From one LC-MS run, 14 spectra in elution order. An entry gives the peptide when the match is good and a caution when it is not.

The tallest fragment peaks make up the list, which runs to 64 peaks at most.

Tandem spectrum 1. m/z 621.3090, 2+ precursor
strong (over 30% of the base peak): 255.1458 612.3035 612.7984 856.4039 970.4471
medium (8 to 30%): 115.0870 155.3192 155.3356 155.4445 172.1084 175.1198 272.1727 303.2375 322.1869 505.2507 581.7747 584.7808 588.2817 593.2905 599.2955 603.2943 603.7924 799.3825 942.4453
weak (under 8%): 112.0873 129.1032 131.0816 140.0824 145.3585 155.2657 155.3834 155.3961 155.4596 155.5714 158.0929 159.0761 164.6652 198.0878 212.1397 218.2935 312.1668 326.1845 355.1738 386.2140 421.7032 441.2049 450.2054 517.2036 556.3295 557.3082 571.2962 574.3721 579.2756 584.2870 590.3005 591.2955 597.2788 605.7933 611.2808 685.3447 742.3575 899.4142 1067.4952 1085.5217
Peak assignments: y1 +R 175.1198, y2 +P 272.1727, y7 571.2962, y9 +GG 685.3447, y10 +G 742.3575, y11 +G 799.3825, y12 +G 856.4039, b2 +GT 159.0761, b4 +GR[Methyl] 386.2140, b12²⁺ 421.7032, b13 +G 899.4142, b13²⁺ 450.2054, b14 +A 970.4471, b15 +P 1067.4952, y1-NH3 158.0929, y2-NH3 255.1458, y3-NH3 326.1845, y8-NH3 611.2808, y13-NH3²⁺ 505.2507, y15-NH3²⁺ 584.2870, b3-H2O 198.0878, b8-NH3 597.2788, b13-H2O²⁺ 441.2049, a2 131.0816, parent-H2O²⁺ 612.3035, parent-NH3²⁺ 612.7984, imm R-NH3 112.0873
Candidate: GTGR[Methyl]GGGGGGGGGAPR
Chance of being right: 0.90
Theoretical neutral mass: 1240.6021 Da; Precursor error: +1.1 ppm; Cleavages seen: 10 of 15; Protein match: Serine/arginine-rich splicing factor 1 (SRSF1, Q07955); Order not fixed by the main ion series: G1-T2, G3-R4

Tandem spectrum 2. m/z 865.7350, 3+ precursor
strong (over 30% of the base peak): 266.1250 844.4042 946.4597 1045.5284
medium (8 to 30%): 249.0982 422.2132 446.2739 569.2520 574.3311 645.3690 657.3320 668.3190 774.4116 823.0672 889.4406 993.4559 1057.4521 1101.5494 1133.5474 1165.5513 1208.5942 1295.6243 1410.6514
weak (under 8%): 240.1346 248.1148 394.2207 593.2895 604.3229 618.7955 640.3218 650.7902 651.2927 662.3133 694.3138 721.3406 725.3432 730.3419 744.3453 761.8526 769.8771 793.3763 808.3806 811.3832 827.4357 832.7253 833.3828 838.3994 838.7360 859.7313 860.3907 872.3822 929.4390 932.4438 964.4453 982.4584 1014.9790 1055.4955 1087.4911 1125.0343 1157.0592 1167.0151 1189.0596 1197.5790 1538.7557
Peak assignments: y17²⁺ 964.4453, y19²⁺ +M[Oxidation]V 1087.4911, y21²⁺ +GV 1165.5513, b2 +HQ 266.1250, b4 +GV 422.2132, b5 +M[Oxidation] 569.2520, b6 +V 668.3190, b7 +G 725.3432, y14-NH3²⁺ 833.3828, y19-CH4SO²⁺ 1055.4955, y21-CH4SO²⁺ 1133.5474, b2-H2O 248.1148, b2-NH3 249.0982, b6-CH4SO 604.3229, b6-NH3 651.2927, a4 394.2207, a6 640.3218, parent-CH4SO³⁺ 844.4042, parent-H2O³⁺ 859.7313
Candidate: HQGVM[Oxidation]VGMGQK[Lactyl]DSYVGDEAQSKR
Chance of being right: 0.25
Other candidates: HQGVM[Oxidation]VGMGQKDSYVGDEAQSK[Lactyl]R - 0.05

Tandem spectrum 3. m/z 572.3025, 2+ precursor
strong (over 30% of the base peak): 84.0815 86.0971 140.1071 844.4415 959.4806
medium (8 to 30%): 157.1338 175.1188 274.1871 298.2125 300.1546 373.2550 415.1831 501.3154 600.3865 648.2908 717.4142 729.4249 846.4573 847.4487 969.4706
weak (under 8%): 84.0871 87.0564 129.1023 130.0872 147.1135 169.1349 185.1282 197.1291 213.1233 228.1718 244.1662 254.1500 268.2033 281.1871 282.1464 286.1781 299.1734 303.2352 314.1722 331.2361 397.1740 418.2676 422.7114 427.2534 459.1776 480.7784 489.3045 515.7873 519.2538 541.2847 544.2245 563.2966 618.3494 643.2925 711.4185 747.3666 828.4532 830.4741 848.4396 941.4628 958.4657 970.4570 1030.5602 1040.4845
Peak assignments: y1 +R 175.1188, y2 +V 274.1871, y3 +V 373.2550, y4 +Q 501.3154, y5 +V 600.3865, y6 +E 729.4249, y7 +D 844.4415, y8 +D 959.4806, b2 +K[Propionyl]D 300.1546, b3 +D 415.1831, b4 +E 544.2245, b5 +V 643.2925, y6-H2O 711.4185, y8-H2O 941.4628, b2-H2O 282.1464, b3-H2O 397.1740, a1 157.1338, parent-H2O²⁺ 563.2966
Candidate: K[Propionyl]DDEVQVVR
Chance of being right: 0.80
Other candidates: [Propionyl]-KDDEVQVVR - 0.10

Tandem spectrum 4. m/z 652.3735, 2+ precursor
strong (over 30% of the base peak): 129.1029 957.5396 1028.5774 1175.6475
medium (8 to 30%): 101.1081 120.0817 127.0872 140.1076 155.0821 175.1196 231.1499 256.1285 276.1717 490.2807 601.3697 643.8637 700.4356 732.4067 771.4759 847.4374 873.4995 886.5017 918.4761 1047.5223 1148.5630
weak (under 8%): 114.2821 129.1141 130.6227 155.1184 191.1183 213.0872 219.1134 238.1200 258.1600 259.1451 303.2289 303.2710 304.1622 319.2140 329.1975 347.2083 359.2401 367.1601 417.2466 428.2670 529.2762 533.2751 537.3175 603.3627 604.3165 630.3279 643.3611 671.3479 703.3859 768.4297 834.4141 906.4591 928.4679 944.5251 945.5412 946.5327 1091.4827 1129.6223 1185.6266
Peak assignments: y1 +R 175.1196, y2 +E 304.1622, y3 +L 417.2466, y4 +K[Propionyl] 601.3697, y5 +V 700.4356, y6 +A 771.4759, y7 +D 886.5017, y8 +A 957.5396, y9 +A 1028.5774, y10 +F 1175.6475, b2 +KF 276.1717, b3 +A 347.2083, b5 +AD 533.2751, b6 +A 604.3165, b7 +V 703.3859, b10 +K[Propionyl]LE 1129.6223, b2-H2O 258.1600, b2-NH3 259.1451, b3-H2O 329.1975, a1 101.1081, a3 319.2140, parent-NH3²⁺ 643.8637, int(FA-CO) 191.1183, int(FA) 219.1134, imm F 120.0817, imm R 129.1141
Candidate: KFAADAVK[Propionyl]LER
Chance of being right: 0.90
Theoretical neutral mass: 1302.7296 Da; Precursor error: +2.2 ppm; Cleavages seen: 10 of 10; Protein match: Transaldolase (TALDO1, P37837); Order not fixed by the main ion series: none

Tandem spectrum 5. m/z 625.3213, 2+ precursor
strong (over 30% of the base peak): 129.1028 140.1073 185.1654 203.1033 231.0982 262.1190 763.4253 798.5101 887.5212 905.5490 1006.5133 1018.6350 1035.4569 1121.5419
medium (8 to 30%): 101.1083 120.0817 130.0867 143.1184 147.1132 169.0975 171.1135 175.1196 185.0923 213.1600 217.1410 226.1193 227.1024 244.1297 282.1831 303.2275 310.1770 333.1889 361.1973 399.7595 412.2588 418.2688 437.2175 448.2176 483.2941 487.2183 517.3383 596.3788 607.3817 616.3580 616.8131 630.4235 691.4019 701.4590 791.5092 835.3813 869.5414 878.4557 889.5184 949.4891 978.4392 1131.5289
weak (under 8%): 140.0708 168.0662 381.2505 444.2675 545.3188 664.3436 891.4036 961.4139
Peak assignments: y1 +R 175.1196, y2 +W 361.1973, y3 +K[Propionyl] 545.3188, y4 +A 616.3580, y5 +F 763.4253, y6 +D 878.4557, y7 +A 949.4891, y8 +G 1006.5133, y9 +D 1121.5419, b2 +KD 244.1297, b5 +GAD 487.2183, b2-H2O 226.1193, b2-NH3 227.1024, a1 101.1083, parent-NH3²⁺ 616.8131, imm F 120.0817
Candidate: KDGADFAK[Propionyl]WR
Chance of being right: 0.90
Theoretical neutral mass: 1248.6251 Da; Precursor error: +2.3 ppm; Cleavages seen: 9 of 9; Order not fixed by the main ion series: none

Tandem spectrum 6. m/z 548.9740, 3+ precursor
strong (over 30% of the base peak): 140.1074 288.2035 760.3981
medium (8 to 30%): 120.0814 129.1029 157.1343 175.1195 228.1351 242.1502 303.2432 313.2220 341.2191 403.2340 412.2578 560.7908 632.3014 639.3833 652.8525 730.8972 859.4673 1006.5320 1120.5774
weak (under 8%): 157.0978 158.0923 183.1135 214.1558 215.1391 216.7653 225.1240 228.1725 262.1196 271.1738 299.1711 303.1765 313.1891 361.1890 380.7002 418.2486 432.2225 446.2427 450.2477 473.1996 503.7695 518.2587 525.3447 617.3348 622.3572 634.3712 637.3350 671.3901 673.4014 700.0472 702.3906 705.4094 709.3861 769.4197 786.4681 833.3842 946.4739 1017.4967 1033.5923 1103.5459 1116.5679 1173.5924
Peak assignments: y1 +R 175.1195, y2 +I 288.2035, y3 +D 403.2340, y4 +D 518.2587, y5 +N 632.3014, y6 +K 760.3981, y6²⁺ 380.7002, y7 +V 859.4673, y8 +F 1006.5320, y8²⁺ 503.7695, y9 +N 1120.5774, y9²⁺ 560.7908, y10²⁺ +I 617.3348, y11²⁺ +A 652.8525, y12²⁺ +V 702.3906, y13²⁺ +G 730.8972, b2 +K[Propionyl]G 242.1502, b3 +V 341.2191, b4 +A 412.2578, b5 +I 525.3447, b6 +N 639.3833, y1-NH3 158.0923, y2-NH3 271.1738, y9-NH3 1103.5459, b2-NH3 225.1240, b6-NH3 622.3572, b7-NH3 769.4197, a1 157.1343, a2 214.1558, a3 313.2220, int(GV-CO) 129.1029, int(GV) 157.0978, int(IN) 228.1351, int(VK) 228.1725, int(NF) 262.1196, int(AIN) 299.1711, int(NFV) 361.1890, int(AINF) 446.2427, int(KNDD) 473.1996, imm F 120.0814
Candidate: K[Propionyl]GVAINFVKNDDIR
Chance of being right: 0.55
Other candidates: [Propionyl]-KGVAINFVKNDDIR - 0.35
Protein match: Eukaryotic initiation factor 4A-III (EIF4A3, P38919)

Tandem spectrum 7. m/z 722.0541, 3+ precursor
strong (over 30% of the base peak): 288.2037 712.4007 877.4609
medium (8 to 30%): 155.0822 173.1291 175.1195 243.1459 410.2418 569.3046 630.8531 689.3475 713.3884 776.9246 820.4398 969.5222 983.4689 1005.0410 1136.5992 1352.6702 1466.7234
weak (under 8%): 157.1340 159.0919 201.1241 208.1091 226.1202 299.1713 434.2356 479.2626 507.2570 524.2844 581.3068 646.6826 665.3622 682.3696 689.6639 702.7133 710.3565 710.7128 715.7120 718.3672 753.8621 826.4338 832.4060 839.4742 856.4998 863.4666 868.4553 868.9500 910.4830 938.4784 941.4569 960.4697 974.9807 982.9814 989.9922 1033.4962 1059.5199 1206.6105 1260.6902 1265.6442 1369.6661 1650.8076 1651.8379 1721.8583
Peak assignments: y1 +R 175.1195, y2 +I 288.2037, y7 856.4998, y12²⁺ 712.4007, y13²⁺ +E 776.9246, y14²⁺ +S 820.4398, y15²⁺ +N 877.4609, y16²⁺ +K[Propionyl] 969.5222, y16³⁺ 646.6826, y17²⁺ +A 1005.0410, y18³⁺ +P 702.7133, b2 +GP 155.0822, b3 +A 226.1202, b4 +K[Propionyl] 410.2418, b5 +N 524.2844, b17²⁺ 938.4784, y7-NH3 839.4742, y15-H2O²⁺ 868.4553, y15-NH3²⁺ 868.9500, b3-H2O 208.1091, b5-NH3 507.2570, parent-H2O³⁺ 715.7120, int(K[Propionyl]N) 299.1713, int(PSRLD) 569.3046
Candidate: GPAK[Propionyl]NSEPEEVIPSRLDIR via the M+1 peak
Chance of being right: 0.90
Theoretical neutral mass: 2162.1331 Da; Cleavages seen: 10 of 18; Protein match: Tyrosine--tRNA ligase, cytoplasmic (YARS1, P54577); Order not fixed by the main ion series: P8-I12, P13-D17

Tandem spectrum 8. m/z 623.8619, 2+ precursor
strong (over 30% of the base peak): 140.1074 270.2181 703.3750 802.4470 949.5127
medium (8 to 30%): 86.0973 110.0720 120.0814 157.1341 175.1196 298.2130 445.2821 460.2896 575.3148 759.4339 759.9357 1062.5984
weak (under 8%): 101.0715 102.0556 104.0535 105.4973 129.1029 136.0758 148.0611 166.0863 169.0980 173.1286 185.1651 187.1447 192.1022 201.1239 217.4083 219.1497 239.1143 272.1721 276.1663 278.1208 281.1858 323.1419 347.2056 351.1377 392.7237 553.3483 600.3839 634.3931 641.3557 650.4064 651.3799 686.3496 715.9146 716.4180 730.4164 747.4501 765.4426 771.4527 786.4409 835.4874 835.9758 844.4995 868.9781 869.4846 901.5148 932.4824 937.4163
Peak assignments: y1 +R 175.1196, y2 +T 276.1663, y3 +A 347.2056, y4 +L 460.2896, y5 +D 575.3148, y6 +Q 703.3750, y7 +V 802.4470, y8 +F 949.5127, y9 +L 1062.5984, b2 +K[Propionyl]L 298.2130, b3 +F 445.2821, y6-NH3 686.3496, y7-H2O²⁺ 392.7237, y8-NH3 932.4824, b2-NH3 281.1858, a1 157.1341, a2 270.2181, imm L/I 86.0973, imm Q 101.0715, imm F 120.0814
Candidate: K[Propionyl]LFVQDLATR
Chance of being right: 0.90
Theoretical neutral mass: 1245.7081 Da; Precursor error: +0.9 ppm; Cleavages seen: 9 of 9; Protein match: Kinesin-1 heavy chain (KIF5B, P33176); Order not fixed by the main ion series: none

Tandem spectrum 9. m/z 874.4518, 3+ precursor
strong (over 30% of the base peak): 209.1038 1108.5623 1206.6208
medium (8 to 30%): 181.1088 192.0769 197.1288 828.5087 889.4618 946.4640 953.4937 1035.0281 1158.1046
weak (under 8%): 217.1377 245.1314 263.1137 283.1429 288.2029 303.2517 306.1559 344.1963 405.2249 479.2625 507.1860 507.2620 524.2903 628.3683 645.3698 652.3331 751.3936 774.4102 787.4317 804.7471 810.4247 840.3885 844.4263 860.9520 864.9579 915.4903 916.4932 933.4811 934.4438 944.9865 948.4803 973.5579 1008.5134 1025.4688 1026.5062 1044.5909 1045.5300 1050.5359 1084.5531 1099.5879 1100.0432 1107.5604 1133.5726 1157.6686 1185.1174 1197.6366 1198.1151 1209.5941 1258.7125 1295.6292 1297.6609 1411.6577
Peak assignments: y2 +LR 288.2029, y6 828.5087, y13²⁺ 810.4247, y14²⁺ +T 860.9520, y15²⁺ +G 889.4618, y16²⁺ +Q 953.4937, y17²⁺ +Y 1035.0281, y18²⁺ +F 1108.5623, y19²⁺ +V 1158.1046, y20²⁺ +P 1206.6208, y20³⁺ 804.7471, b2 +AH 209.1038, b3 +P 306.1559, b4 +V 405.2249, y16-NH3²⁺ 944.9865, y17-NH3²⁺ 1026.5062, y18-NH3²⁺ 1100.0432, y20-NH3²⁺ 1198.1151, a2 181.1088, int(PV) 197.1288, int(PVF) 344.1963, int(PVFY) 507.2620
Candidate: AHPVFYQGTYSQALNDAK[Propionyl]RELR via the M+1 peak
Chance of being right: 0.40

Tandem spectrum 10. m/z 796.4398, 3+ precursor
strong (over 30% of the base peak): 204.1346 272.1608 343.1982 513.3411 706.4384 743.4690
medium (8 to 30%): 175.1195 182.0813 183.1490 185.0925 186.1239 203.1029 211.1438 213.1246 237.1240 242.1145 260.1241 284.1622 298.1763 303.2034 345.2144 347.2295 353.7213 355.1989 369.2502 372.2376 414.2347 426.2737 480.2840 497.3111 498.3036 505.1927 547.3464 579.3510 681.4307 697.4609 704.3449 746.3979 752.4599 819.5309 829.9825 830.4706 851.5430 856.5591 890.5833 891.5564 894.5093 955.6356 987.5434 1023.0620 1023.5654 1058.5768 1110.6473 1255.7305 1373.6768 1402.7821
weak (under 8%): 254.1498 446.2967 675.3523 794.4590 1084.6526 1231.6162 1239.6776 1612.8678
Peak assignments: y3 +TVK 347.2295, y4 +V 446.2967, y5 +T 547.3464, y7 +PV 743.4690, y7²⁺ 372.2376, y8 +I 856.5591, y9 +V 955.6356, y10 +E 1084.6526, y12 +GN 1255.7305, y13 +F 1402.7821, y15²⁺ +GK 794.4590, y16²⁺ +A 829.9825, y17²⁺ +E 894.5093, y18²⁺ +W 987.5434, y19²⁺ +A 1023.0620, y20²⁺ +A 1058.5768, b2 +SK[Propionyl] 272.1608, b3 +A 343.1982, b4 +A 414.2347, b2-H2O 254.1498, int(IP-CO) 183.1490, int(GK) 186.1239, int(IP) 211.1438, int(PVT) 298.1763, y19²⁺ iso1 1023.5654
Candidate: SK[Propionyl]AAWEAGKFGNEVIPVTVTVK
Chance of being right: 0.90
Theoretical neutral mass: 2386.2896 Da; Precursor error: +3.3 ppm; Cleavages seen: 15 of 21; Protein match: Acetyl-CoA acetyltransferase, mitochondrial (ACAT1, P24752); Order not fixed by the main ion series: S1-K2, G8-K9, G11-N12, P16-V17, T20-K22

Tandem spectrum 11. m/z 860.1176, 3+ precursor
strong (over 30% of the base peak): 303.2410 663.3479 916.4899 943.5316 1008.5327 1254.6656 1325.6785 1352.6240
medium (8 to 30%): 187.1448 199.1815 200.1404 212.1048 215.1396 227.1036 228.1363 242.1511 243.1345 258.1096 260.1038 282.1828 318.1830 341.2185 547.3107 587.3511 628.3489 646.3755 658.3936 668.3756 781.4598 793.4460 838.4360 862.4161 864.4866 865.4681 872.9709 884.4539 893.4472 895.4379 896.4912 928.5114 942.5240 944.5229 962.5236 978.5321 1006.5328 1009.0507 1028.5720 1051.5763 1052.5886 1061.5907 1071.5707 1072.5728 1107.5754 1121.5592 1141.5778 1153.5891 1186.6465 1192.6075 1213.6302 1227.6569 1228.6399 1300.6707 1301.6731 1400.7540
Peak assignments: y4 547.3107, y5 +V 646.3755, y6 +F 793.4460, y7 +A 864.4866, y8 +N 978.5321, y9 +Y 1141.5778, y10 +S 1228.6399, y11 +P 1325.6785, y11²⁺ 663.3479, b2 +NI 228.1363, b3 +I 341.2185, b6 +QQA 668.3756, b7 +I 781.4598, b8 +D 896.4912, b11 +AGE 1153.5891, b10-H2O 1006.5328, a2 200.1404, int(AGE) 258.1096, int(AFV) 318.1830
Candidate: NIIQQAIDAGEVPSYNAFVK[Propionyl]ESK via the M+1 peak
Chance of being right: 0.20
Other candidates: NIIQQAIDAGEVPSYNAFVKESK[Propionyl] via the M+1 peak - 0.20

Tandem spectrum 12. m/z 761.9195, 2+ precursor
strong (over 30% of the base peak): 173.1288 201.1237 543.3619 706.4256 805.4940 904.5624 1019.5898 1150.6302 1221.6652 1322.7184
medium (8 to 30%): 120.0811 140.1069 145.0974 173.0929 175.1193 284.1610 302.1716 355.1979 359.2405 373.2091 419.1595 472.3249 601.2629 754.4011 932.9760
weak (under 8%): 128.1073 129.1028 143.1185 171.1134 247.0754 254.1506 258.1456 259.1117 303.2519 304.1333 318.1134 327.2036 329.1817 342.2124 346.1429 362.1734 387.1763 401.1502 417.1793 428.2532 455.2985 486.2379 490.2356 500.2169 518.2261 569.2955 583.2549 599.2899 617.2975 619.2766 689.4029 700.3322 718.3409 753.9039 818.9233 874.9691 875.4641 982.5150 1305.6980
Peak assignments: y1 +R 175.1193, y2 +K[Propionyl] 359.2405, y3 +L 472.3249, y4 +A 543.3619, y5 +Y 706.4256, y6 +V 805.4940, y7 +V 904.5624, y8 +D 1019.5898, y9 +M 1150.6302, y10 +A 1221.6652, y11 +T 1322.7184, b2 +TV 201.1237, b3 +T 302.1716, b4 +A 373.2091, b6 +MD 619.2766, b7 +V 718.3409, y2-NH3 342.2124, y3-NH3 455.2985, y5-NH3 689.4029, y11-NH3 1305.6980, b3-H2O 284.1610, b4-H2O 355.1979, b5-H2O 486.2379, b6-H2O 601.2629, b7-H2O 700.3322, a2 173.1288, int(TA-CO) 145.0974, int(TA) 173.0929, int(MD) 247.0754, int(TAM) 304.1333, int(AMD) 318.1134, int(MDV) 346.1429, int(AMDV) 417.1793, int(TAMD) 419.1595
Candidate: TVTAMDVVYALK[Propionyl]R
Chance of being right: 0.90
Theoretical neutral mass: 1521.8225 Da; Precursor error: +1.3 ppm; Cleavages seen: 11 of 12; Protein match: Histone H4 (H4C1, P62805); Order not fixed by the main ion series: T1-V2

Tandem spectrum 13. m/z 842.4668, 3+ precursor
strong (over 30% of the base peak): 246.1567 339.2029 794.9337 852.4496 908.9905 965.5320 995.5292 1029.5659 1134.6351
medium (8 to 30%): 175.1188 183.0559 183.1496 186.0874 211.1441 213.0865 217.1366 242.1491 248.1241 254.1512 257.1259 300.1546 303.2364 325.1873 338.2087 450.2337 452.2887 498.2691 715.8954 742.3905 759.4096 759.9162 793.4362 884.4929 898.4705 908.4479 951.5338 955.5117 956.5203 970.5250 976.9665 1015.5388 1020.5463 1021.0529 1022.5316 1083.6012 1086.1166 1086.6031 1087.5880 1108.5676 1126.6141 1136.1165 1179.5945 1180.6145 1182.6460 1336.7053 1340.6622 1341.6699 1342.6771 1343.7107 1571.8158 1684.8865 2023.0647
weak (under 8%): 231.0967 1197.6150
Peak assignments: y1 +R 175.1188, y2 +A 246.1567, y11²⁺ 715.8954, y12²⁺ +S 759.4096, y13²⁺ +A 794.9337, y14²⁺ +D 852.4496, y15²⁺ +L 908.9905, y16²⁺ +L 965.5320, y17²⁺ +Q 1029.5659, y18²⁺ +L 1086.1166, y19²⁺ +P 1134.6351, b3 +AGQ 257.1259, y8-NH3 951.5338, y13-NH3 1571.8158, y16-H2O²⁺ 956.5203, y17-H2O²⁺ 1020.5463, y17-NH3²⁺ 1021.0529, b5-NH3 450.2337, b18-H2O²⁺ 995.5292, int(PL-CO) 183.1496, int(GQ) 186.0874, int(PL) 211.1441, int(LQ) 242.1491, int(LDA) 300.1546, int(QPL) 339.2029, int(PLQL) 452.2887, y12²⁺ iso1 759.9162
Candidate: AGQPLQLLDASWYLPK[Propionyl]LGRDAR via the M+1 peak
Chance of being right: 0.90
Theoretical neutral mass: 2523.3598 Da; Cleavages seen: 11 of 21; Protein match: 3-mercaptopyruvate sulfurtransferase (MPST, P25325); Order not fixed by the main ion series: A1-Q3, W12-D20

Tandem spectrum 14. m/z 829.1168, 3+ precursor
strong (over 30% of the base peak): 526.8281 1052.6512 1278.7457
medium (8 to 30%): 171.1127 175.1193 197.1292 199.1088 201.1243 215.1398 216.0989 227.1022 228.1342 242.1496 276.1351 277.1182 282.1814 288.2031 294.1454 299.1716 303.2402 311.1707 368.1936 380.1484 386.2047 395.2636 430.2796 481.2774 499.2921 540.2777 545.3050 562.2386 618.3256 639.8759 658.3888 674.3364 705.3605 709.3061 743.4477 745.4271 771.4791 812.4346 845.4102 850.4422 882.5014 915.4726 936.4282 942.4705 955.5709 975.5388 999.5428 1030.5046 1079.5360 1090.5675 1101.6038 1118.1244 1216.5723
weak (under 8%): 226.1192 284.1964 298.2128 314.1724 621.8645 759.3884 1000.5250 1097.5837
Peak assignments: y1 +R 175.1193, y2 +L 288.2031, y4 +AA 430.2796, y5 +D 545.3050, y6 +I 658.3888, y7 +I 771.4791, y9 +PK[Propionyl] 1052.6512, y9²⁺ 526.8281, y11 +PE 1278.7457, y11²⁺ 639.8759, y14²⁺ +DMV 812.4346, b2 +GI 171.1127, b4 +NT 386.2047, b5 +L 499.2921, b4-H2O 368.1936, b5-H2O 481.2774, b20-H2O²⁺ 1090.5675, int(VP) 197.1292, int(PE-CO) 199.1088, int(VT) 201.1243, int(TL) 215.1398, int(NT) 216.0989, int(PE) 227.1022, int(IN) 228.1342, int(PK[Propionyl]) 282.1814, int(K[Propionyl]I) 298.2128, int(TYD) 380.1484, int(PK[Propionyl]I) 395.2636
Candidate: GINTLVTYDMVPEPK[Propionyl]IIDAALR
Chance of being right: 0.90
Theoretical neutral mass: 2484.3298 Da; Precursor error: -0.5 ppm; Cleavages seen: 12 of 21; Protein match: Cytochrome c oxidase subunit 5A, mitochondrial (COX5A, P20674); Order not fixed by the main ion series: G1-I2, N3-T4, V6-Y8, D9-V11, P12-E13, P14-K15

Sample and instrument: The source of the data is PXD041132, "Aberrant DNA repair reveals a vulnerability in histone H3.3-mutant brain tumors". Material from Homo sapiens was analysed. The study asks how pediatric glioma histone H3.3 mutations (K27M, G34R, G34V) affect histone modifications alongside aberrant DNA repair. U2OS cells expressing SNAP-tagged wild-type or mutant H3.3 were extracted, and histone bands were profiled for post-translational modifications by label-free LC-MS/MS, with solvent blanks included. Conditions of this sample: strain: U2OS; material: cells (histone gel bands from total extract). Digest: trypsin. MS instrument: Q Exactive HF | fragmentation: HCD.